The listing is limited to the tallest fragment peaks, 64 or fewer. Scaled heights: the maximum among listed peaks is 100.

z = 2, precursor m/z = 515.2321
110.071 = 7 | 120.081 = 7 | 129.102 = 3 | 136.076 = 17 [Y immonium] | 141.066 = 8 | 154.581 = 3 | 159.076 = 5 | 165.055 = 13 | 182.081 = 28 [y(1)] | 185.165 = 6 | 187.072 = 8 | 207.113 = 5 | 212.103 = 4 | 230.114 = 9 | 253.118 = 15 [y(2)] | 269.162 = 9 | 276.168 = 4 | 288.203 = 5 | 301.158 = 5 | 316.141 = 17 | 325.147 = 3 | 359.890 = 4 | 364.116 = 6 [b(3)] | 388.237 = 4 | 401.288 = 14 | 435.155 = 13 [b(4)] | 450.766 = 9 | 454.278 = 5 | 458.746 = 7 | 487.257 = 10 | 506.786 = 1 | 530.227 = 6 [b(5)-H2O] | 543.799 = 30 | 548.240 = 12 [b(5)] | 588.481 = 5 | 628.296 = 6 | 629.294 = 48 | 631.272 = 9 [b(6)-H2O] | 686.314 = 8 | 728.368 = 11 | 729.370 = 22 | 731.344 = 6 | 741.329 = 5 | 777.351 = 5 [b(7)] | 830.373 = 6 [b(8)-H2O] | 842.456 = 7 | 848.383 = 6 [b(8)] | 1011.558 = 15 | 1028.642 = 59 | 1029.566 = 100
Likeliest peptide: TM(+15.99)DALTQAY, almost certain
Modified residues: oxidation on M2
Chemical formula: C43H68N10O17S
Theoretical neutral mass: 1028.4485 Da
Mass error: +1.1 ppm
Matched intensity: 20%
Source protein: CUGBP Elav-like family member 2 (CELF2, O95319)
Species: Homo sapiens
Observed mass: 1028.450 Da
Residues the ladder does not order: T1-D3, T6-Q7

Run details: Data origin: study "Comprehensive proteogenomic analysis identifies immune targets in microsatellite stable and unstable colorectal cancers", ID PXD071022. In terms of species, the sample is from Homo sapiens. The sample: material: primary tumor tissue (colon); clinical group: colorectal adenocarcinoma; extract: HLA class I peptides (W6/32 immunoprecipitation). Which protease was used? None; the peptides were measured undigested. Which instrument? Orbitrap Ascend.